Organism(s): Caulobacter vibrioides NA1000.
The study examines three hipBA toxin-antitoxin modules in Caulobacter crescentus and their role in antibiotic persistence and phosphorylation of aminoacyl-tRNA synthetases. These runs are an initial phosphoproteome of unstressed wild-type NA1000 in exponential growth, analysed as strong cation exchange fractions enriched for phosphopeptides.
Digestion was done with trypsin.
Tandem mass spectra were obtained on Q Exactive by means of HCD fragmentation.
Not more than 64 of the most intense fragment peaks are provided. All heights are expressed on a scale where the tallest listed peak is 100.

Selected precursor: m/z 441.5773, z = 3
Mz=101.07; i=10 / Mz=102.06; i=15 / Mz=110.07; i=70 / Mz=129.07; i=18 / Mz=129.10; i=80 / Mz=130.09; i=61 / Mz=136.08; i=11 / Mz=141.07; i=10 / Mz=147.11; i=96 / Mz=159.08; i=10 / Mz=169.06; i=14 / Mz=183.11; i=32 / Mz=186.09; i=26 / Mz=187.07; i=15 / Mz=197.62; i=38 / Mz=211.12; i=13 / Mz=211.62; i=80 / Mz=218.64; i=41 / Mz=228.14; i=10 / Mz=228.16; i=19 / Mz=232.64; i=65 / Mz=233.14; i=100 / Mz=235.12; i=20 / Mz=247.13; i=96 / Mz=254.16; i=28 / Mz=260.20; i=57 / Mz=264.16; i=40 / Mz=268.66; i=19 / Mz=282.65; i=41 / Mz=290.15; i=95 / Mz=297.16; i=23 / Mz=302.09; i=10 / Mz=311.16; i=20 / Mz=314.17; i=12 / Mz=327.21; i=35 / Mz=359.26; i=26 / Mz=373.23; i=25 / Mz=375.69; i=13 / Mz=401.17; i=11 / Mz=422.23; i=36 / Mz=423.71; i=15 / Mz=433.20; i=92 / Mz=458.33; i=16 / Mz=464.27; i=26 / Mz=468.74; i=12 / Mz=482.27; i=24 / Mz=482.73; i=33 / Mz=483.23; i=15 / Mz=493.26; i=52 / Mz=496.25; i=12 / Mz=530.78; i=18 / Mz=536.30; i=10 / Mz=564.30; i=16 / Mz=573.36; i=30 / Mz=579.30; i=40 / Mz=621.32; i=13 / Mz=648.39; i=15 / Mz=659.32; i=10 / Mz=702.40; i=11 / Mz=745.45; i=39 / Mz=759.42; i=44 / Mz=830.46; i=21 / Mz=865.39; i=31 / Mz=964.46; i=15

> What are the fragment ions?
internal GA-CO (101.07) | E immonium (102.06) | H immonium (110.07) | internal GA (129.07) | y1-H2O (129.10) | y1-NH3 (130.09) | y1 (147.11) | internal GE-CO (159.08) | internal GE-H2O (169.06) | b3++ (183.11) | internal GE (187.07) | b2-NH3 (211.12) | b4++ (211.62) | b2 (228.14) | b5++ (247.13) | y2 (260.20) | b6++ (282.65) | b7++ (311.16) | internal DVV (314.17) | y3 (359.26) | b8++ (375.69) | internal GEDV (401.17) | b4 (422.23) | b9++ (433.20) | y4 (458.33) | b10++ (482.73) | b5 (493.26) | a6 (536.30) | b6 (564.30) | y5 (573.36) | b7 (621.32) | y6 (702.40) | y7 (759.42) | y8 (830.46) | b9 (865.39) | b10 (964.46)

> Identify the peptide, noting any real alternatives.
{"ARHGAAGEDVVLK": 0.99}
Apparently also in the isolation window: RVAHDPSTLTVK [z=3] - b3 (327.21) | b4 (464.27) | b5 (579.30) | y6 (648.39) | y7 (745.45)